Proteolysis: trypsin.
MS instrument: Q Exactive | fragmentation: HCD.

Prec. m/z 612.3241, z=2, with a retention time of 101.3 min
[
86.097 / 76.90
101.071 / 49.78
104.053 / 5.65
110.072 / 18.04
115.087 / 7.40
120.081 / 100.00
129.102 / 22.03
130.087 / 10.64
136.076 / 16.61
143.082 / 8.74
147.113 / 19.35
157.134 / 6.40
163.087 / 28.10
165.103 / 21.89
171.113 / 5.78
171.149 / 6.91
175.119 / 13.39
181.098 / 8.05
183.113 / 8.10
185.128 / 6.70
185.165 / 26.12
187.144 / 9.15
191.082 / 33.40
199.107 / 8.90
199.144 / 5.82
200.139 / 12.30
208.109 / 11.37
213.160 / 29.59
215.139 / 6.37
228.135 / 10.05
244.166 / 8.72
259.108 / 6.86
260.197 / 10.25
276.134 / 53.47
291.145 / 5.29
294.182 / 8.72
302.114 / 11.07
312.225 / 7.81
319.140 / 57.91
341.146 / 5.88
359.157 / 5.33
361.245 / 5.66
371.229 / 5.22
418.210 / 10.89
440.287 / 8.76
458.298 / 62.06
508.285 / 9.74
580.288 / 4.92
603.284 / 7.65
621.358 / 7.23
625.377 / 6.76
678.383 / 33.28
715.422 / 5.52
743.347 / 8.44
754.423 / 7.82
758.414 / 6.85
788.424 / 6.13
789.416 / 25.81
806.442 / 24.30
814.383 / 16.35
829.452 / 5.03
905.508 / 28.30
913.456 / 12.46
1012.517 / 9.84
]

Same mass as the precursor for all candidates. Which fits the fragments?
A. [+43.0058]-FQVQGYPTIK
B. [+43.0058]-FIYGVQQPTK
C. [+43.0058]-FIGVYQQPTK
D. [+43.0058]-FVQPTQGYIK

[+43.0058]-FQVQGYPTIK, choice A. Counting the matched b and y ions gives 12 for A, 2 for B, 2 for C and 5 for D.

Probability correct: 90%
Matched peaks: 86.097 immonium L/I; 101.071 immonium Q; 120.081 immonium F; 129.102 y1-H2O; 130.087 y1-NH3; 136.076 immonium Y; 147.113 y1; 163.087 a1; 171.113 internal-PT-CO; 181.098 internal-PT-H2O; 187.144 internal-TI-CO; 191.082 b1; 199.107 internal-PT; 200.139 internal-QV-CO; 215.139 internal-TI; 228.135 internal-QV; 260.197 y2; 291.145 a2; 302.114 b2-NH3; 319.140 b2; 361.245 y3; 418.210 b3; 440.287 y4-H2O; 458.298 y4; 508.285 y9-H2O^2; 603.284 b5; 621.358 y5; 678.383 y6; 788.424 y7-H2O; 789.416 y7-NH3; 806.442 y7; 905.508 y8